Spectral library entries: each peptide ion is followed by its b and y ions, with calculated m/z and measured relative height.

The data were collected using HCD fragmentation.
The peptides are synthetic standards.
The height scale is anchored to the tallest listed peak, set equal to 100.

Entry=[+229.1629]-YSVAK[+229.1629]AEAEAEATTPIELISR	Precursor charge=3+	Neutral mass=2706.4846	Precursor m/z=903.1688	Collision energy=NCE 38
#mass/charge,Rel. Int.,label
175.12,40,y1
262.15,12,y2
375.24,7,y3
393.23,26,b1
480.27,25,b2
488.32,39,y4
504.32,28,b5++
539.84,16,b6++
579.33,20,b3
604.36,89,b7++
617.36,17,y5
639.88,36,b8++
650.37,17,b4
704.40,100,b9++
730.45,9,y6
739.92,43,b10++
804.44,80,b11++
827.50,49,y7
839.96,57,b12++
890.48,26,b13++
928.55,18,y8
941.00,16,b14++
1029.59,35,y9
1065.09,11,y18++
1100.63,32,y10
1158.14,19,y20++
1229.67,15,y11
1267.19,10,b20++
1300.71,24,y12
1500.79,13,y14

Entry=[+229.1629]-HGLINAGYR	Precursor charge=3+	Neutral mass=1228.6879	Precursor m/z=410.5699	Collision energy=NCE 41
#mass/charge,Rel. Int.,label
175.12,34,y1
184.12,55,b1++
212.63,13,b2++
269.17,2,b3++
338.18,6,y2
367.23,32,b1
395.20,16,y3
424.25,100,b2
466.24,21,y4
537.33,42,b3
580.28,29,y5
650.42,2,b4
693.37,5,y6

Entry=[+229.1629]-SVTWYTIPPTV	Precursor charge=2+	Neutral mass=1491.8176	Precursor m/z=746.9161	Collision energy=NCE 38
#mass/charge,Rel. Int.,label
219.13,9,y2
316.19,31,y3
317.20,7,b1
413.24,100,y4
416.27,12,b2
517.32,20,b3
703.40,24,b4
866.46,25,b5
967.51,31,b6
1080.59,4,b7

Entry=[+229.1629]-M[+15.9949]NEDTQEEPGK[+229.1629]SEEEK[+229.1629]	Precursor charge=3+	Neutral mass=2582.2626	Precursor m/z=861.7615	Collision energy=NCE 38
#mass/charge,Rel. Int.,label
376.28,24,y1
377.21,5,b1
491.25,2,b2
505.32,13,y2
604.35,4,y6++
620.29,4,b3
632.86,4,y7++
634.36,13,y3
681.39,100,y8++
735.32,9,b4
745.91,17,y9++
763.40,7,y4
810.43,8,y10++
836.37,2,b5
850.44,21,y5
867.42,2,b11++
874.46,6,y11++
924.98,25,y12++
964.42,2,b6
982.50,6,y13++
1047.02,2,y14++
1093.47,3,b7
1104.04,7,y15++
1222.51,3,b8
1264.71,3,y7
1361.77,8,y8

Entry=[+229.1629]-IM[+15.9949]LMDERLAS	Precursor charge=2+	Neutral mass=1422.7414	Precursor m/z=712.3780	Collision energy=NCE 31
#mass/charge,Rel. Int.,label
177.09,2,y2
343.25,18,b1
446.27,9,y4
490.29,3,b2
567.80,9,b7++
575.31,100,y5
603.37,4,b3
624.34,5,b8++
659.86,15,b9++
690.34,2,y6
734.41,4,b4
821.38,2,y7
849.44,35,b5
934.47,3,y8
978.48,3,b6
1081.50,4,y9

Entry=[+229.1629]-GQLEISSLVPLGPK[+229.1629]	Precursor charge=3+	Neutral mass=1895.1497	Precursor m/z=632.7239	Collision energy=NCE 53
#mass/charge,Rel. Int.,label
237.17,4,y2++
287.19,13,b1
376.28,30,y1
415.25,58,b2
473.33,30,y2
528.33,44,b3
530.35,40,y3
643.43,12,y4
657.38,100,b4
740.49,10,y5
770.46,14,b5
857.49,12,b6
944.53,5,b7

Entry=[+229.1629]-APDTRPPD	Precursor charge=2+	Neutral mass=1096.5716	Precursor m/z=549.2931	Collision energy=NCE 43
#mass/charge,Rel. Int.,label
231.10,61,y2
301.21,58,b1
328.15,100,y3
385.72,7,b5++
398.26,4,b2
399.19,1,y7++
482.77,1,b7++
484.25,4,y4
513.29,69,b3
585.30,97,y5
614.33,10,b4
700.33,3,y6
770.44,1,b5
797.38,16,y7

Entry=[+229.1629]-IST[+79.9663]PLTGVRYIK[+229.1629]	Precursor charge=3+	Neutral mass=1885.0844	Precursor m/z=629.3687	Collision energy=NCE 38
#mass/charge,Rel. Int.,label
343.25,20,b1
376.28,25,y1
404.77,2,y4++
430.29,6,b2
454.30,2,y5++
482.81,9,y6++
489.36,12,y2
533.33,9,y7++
589.88,2,y8++
611.30,2,b3
638.40,100,y9++
652.42,14,y3
772.43,2,y11++
821.44,1,b5
1275.80,1,y9

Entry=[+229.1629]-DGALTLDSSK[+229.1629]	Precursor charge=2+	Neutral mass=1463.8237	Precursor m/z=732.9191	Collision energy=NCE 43
#mass/charge,Rel. Int.,label
345.20,100,b1
376.28,45,y1
402.22,52,b2
463.31,21,y2
473.26,99,b3
550.34,72,y3
586.34,48,b4
665.37,20,y4
687.39,28,b5
778.45,14,y5
800.47,6,b6
879.50,12,y6
915.50,20,b7
1002.53,5,b8

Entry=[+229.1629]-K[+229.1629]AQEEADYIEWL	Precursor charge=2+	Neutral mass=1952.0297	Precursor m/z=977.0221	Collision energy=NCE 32
#mass/charge,Rel. Int.,label
132.10,4,y1
318.18,20,y2
447.22,2,y3
558.33,9,b6++
587.43,7,b1
615.84,100,b7++
658.47,3,b2
697.37,68,b8++
753.91,25,b9++
786.52,4,b3
818.44,40,b10++
915.57,4,b4
1044.61,4,b5
1115.65,3,b6
1230.67,12,b7
1393.74,6,b8
1506.82,2,b9
1635.86,2,b10

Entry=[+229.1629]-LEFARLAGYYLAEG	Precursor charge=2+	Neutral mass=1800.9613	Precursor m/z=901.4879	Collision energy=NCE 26
#mass/charge,Rel. Int.,label
205.08,5,y2
276.12,7,y3
343.25,14,b1
389.20,4,y4
472.30,15,b2
515.82,5,b7++
552.27,5,y5
619.37,2,b3
625.86,7,b9++
690.40,2,b4
707.39,24,b10++
763.93,56,b11++
799.45,68,b12++
846.50,3,b5
863.97,100,b13++
1030.62,5,b7
1087.65,2,b8
1250.71,5,b9
1330.68,6,y12
1413.77,4,b10
1459.72,4,y13